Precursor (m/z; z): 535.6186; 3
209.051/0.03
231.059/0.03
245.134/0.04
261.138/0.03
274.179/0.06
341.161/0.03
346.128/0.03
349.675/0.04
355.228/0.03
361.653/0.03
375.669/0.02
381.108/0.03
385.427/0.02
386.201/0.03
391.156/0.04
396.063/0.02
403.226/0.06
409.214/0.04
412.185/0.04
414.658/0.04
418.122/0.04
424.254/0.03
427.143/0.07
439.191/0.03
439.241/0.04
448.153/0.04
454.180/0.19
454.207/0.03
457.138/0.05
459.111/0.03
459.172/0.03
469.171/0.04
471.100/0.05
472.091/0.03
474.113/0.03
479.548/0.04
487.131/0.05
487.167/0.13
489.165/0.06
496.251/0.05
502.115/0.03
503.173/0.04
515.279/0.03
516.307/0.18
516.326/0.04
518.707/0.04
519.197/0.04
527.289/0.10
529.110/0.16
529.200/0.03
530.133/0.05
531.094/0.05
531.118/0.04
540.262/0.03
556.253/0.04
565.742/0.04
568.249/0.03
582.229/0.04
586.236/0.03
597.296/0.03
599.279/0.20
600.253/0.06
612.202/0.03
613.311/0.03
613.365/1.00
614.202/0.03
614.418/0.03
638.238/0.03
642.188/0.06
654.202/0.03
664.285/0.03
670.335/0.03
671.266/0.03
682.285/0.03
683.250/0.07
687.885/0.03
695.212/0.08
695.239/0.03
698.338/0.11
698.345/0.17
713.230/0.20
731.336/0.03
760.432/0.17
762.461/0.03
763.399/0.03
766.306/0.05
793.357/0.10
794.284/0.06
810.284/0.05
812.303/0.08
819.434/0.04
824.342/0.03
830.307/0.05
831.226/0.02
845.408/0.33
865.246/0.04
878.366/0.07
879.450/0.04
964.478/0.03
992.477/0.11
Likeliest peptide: TERPDVFFPIEVR, almost certain, 99%
Modifications: none; Theoretical neutral mass: 1603.8358 Da; Error: -1.2 ppm; From protein: FAD-linked oxidoreductase (CCNA_01277, A0A0H3C651); Position in protein: 360-372; Organism: Caulobacter vibrioides; Termini: one end was not made by the enzyme; Residues the ladder does not order: T1-E2, R3-D5, E11-R13
Assignments: 403.23 y_3; 516.31 y_4; 613.37 y_5; 760.43 y_6; 687.89 y_11++; 599.28 b_5; 698.35 b_6; 349.68 b_6++; 845.41 b_7; 992.48 b_8; 386.20 y_3-NH3; 341.16 b_6-NH3++; 964.48 a_8

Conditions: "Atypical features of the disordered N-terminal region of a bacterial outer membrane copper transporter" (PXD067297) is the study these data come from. The sample is from Caulobacter vibrioides NA1000. Sample details: strain: NA1000; medium: PYE. Digestion: trypsin. Instrument: timsTOF Pro.